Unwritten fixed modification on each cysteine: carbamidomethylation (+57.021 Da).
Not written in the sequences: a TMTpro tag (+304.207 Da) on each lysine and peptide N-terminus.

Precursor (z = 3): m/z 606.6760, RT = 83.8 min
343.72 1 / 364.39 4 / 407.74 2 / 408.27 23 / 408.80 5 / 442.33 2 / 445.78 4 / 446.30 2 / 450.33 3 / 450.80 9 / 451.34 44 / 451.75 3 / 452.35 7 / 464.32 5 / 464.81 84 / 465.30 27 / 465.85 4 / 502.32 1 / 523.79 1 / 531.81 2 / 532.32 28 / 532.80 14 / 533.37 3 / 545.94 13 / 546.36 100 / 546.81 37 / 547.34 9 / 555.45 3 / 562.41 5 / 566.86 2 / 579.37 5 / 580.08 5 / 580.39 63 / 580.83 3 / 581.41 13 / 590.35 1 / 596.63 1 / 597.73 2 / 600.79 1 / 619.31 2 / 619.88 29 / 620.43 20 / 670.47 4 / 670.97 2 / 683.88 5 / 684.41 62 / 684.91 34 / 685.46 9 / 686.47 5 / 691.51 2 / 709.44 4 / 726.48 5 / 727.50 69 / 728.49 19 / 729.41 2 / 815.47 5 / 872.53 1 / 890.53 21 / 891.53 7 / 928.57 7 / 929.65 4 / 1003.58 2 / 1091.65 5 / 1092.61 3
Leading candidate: EALSSVEAFEK 98%
Modifications: only the fixed ones | Formula: C69[13C]14H134N14[15N]4O26 | Monoisotopic mass: 1817.0068 Da | Error: -0.3 ppm | Share of listed intensity explained: 47% | Bonds covered: 4 of 10
Labelled peaks: 451.34: y1 +K; 580.39: y2 +E; 727.50: y3 +F; 364.39: y3(2+); 464.32: y5(2+) +EA; 1091.65: b8; 546.36: b8(2+); 619.88: b9(2+) +F; 684.41: b10(2+) +E; 562.41: y2-H2O; 709.44: y3-H2O; 728.49: y3 M+1; 1092.61: b8 M+1

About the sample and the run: The material is from Macaca mulatta. Adult male rhesus macaques consumed daily THC edibles with stepwise dose increases, then stopped THC; each animal served as its own control. Seminal fluid was sampled before THC, at moderate and heavy THC doses, and after discontinuation, and compared by TMT quantitative proteomics. Proteolytic enzyme: trypsin. These spectra were measured on Orbitrap Fusion. Expect fragment mass errors of up to 0.5 m/z.